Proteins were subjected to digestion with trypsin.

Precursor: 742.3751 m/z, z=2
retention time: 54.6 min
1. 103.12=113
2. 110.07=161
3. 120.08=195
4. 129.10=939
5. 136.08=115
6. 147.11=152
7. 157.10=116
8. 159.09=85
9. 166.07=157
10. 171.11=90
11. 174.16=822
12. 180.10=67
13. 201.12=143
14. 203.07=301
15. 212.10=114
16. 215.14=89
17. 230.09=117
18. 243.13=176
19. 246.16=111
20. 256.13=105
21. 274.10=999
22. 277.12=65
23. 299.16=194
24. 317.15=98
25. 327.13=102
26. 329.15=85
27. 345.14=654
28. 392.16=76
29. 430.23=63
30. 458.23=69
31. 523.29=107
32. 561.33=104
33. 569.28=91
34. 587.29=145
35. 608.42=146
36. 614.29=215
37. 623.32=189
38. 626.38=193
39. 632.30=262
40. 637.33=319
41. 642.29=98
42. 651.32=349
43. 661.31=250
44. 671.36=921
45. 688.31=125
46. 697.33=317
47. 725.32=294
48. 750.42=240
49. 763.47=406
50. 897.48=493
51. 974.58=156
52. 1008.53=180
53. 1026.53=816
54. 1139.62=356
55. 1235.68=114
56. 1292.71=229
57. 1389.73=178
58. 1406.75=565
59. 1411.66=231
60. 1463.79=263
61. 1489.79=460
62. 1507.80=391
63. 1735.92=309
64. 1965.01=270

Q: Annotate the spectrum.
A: y1 = 147.11, y4 = 523.29, y5 = 637.33, y6 = 750.42, y7 = 897.48, y8 = 1026.53, y9 = 1139.62, b2 = 203.07, b3 = 274.10, b4 = 345.14, b5 = 458.23, y1-H2O = 129.10, y8-H2O = 1008.53, b4-H2O = 327.13, a4 = 317.15, a5 = 430.23, imm. F = 120.08, imm. Y = 136.08

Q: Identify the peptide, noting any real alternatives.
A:
  SDAAIEFINNYVK (0.99)

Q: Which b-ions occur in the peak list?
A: b2, b3, b4 and b5.